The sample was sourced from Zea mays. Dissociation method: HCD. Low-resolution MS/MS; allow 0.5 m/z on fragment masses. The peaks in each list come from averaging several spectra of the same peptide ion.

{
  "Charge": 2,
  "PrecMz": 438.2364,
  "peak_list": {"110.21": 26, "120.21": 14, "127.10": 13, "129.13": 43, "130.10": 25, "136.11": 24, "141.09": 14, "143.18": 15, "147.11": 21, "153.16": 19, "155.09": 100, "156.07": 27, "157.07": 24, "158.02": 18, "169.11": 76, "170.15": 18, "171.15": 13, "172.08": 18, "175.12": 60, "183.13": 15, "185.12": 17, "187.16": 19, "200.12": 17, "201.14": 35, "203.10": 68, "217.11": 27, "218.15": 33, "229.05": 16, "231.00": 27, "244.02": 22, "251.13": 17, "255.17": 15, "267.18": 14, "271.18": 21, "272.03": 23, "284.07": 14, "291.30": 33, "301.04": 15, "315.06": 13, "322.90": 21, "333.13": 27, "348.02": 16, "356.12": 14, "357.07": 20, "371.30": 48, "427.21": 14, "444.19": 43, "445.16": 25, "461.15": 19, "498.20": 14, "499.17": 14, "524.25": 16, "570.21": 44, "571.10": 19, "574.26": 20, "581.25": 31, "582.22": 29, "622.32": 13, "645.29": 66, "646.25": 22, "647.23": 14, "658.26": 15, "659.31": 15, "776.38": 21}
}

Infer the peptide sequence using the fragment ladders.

Since the precursor at m/z 438.2364 has charge 2+, its neutral mass is 874.458 Da.

The y-ion series, read from the C-terminus, with a start of 19.018 (water plus a proton):
y1 147.11: +128.09 = K/Q
y2 218.15: +71.04 = A
y3 333.13: +114.98 = D
y4 461.15: +128.02 = K/Q
y5 574.26: +113.11 = L/I
y6 645.29: +71.03 = A
y7 776.38: +131.09 = M
Subtract the last y ion from the whole peptide (MH+): 99.09 = V

b series (read from the N-terminus; start 1.007, a proton):
b2 231.00: +229.99 = tentatively D + D, or E + T, or M + V, order unknown
b? 658.26: +427.26 = an unassigned stretch
Difference between MH+ less water and the last b ion: 199.19 = tentatively A + K/Q, order unknown

We match the spectrum to VMALQDAK, calculated mass 874.458 Da. The steps do not tell L from I or K from Q, so the letters chosen there are not shown by the ladders.

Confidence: 99%
Fragment ions:
y1	147.11
y2	218.15
y3	333.13
y4	461.15
y5	574.26
y6	645.29
y7	776.38
b2	231.00
b6	658.26
y1-H2O	129.13
y2-H2O	200.12
b3-H2O	284.07
a2	203.10
y6 iso1	646.25